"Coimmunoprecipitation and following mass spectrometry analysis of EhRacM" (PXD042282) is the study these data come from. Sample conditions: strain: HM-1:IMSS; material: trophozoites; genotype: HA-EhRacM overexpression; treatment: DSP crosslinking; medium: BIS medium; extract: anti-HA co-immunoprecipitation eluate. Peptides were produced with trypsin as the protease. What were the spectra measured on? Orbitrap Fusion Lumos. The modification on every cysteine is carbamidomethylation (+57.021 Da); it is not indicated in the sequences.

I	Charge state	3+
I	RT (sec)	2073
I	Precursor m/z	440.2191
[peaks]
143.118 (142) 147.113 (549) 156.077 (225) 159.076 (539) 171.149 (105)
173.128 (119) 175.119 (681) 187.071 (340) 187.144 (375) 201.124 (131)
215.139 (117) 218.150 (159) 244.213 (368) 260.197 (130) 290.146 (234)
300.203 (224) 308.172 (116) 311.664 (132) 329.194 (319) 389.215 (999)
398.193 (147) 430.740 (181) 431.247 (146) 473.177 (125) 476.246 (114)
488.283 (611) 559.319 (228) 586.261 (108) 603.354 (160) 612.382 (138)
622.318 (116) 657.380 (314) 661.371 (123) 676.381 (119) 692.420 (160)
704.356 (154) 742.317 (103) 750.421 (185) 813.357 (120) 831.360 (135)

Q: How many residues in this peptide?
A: It has 12 residues.

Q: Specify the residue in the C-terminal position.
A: R, that is, arginine.

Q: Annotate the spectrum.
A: y1 +R (175.119); y2 +D (290.146); y3 +V (389.215); y4 +V (488.283); y5 +A (559.319); b3 +IGH (308.172); b5 +YD (586.261); b8 +SSA (831.360); b7-H2O (742.317); b8-H2O (813.357); a2 (143.118); internal GHYD (473.177)

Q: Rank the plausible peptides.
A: IGHYDSSAVVDR, probability 99%

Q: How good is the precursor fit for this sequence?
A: Taking 440.2177 as the calculated m/z, the error equals +3.1 ppm.

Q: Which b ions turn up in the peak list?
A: b3, b5 and b8.